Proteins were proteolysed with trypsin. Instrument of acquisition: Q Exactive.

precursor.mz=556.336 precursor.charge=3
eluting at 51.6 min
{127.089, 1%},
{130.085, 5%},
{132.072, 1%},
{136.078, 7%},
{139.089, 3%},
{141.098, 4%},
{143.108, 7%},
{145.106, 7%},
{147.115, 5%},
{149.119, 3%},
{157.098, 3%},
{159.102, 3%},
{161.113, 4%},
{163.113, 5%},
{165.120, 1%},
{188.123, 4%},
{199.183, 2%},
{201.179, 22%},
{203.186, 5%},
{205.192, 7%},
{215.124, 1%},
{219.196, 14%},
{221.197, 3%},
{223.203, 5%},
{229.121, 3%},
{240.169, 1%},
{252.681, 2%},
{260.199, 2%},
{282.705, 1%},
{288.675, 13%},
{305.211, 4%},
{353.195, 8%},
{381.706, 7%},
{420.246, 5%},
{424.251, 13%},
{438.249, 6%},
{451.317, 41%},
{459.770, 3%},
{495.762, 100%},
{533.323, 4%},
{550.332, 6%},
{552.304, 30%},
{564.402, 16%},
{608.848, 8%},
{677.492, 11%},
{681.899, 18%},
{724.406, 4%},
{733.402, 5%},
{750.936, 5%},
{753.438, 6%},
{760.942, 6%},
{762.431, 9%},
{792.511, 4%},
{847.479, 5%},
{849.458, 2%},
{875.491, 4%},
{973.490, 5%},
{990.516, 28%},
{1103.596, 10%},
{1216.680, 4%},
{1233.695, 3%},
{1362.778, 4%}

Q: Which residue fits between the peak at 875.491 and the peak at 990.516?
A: Gap: 115.025 | Match: aspartate (D) | Residue mass: 115.027

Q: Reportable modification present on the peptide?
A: Reportable modification: yes; an iTRAQ 8-plex tag on the N-terminus and an iTRAQ 8-plex tag on K9.

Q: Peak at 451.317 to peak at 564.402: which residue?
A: Gap of 113.085 observed, consistent with residue mass 113.084 for leucine or isoleucine (L/I).

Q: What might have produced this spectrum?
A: [iTRAQ8plex]-RDEGIDLLK[iTRAQ8plex]
Match probability: 99%

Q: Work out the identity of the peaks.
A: y2++ (282.71); b2++ (288.68); cleaved tag (305.21); b3++ (353.20); b4++ (381.71); b5++ (438.25); y1 (451.32); b6++ (495.76); prec-H2O+++ (550.33); b7++ (552.30); y2 (564.40); b8++ (608.85); y3 (677.49); y4 (792.51); b5 (875.49); b6-NH3 (973.49); b6 (990.52); b7 (1103.60); b8 (1216.68)

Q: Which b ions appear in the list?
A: b2, b3, b4, b5, b6, b7 and b8.

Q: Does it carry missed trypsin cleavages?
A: 1 missed, following R1.

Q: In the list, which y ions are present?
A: y1, y2, y3 and y4.

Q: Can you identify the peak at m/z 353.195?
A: The peak at m/z 353.195 belongs to b3++, i.e. the first 3 residues (RDE), charge 2+.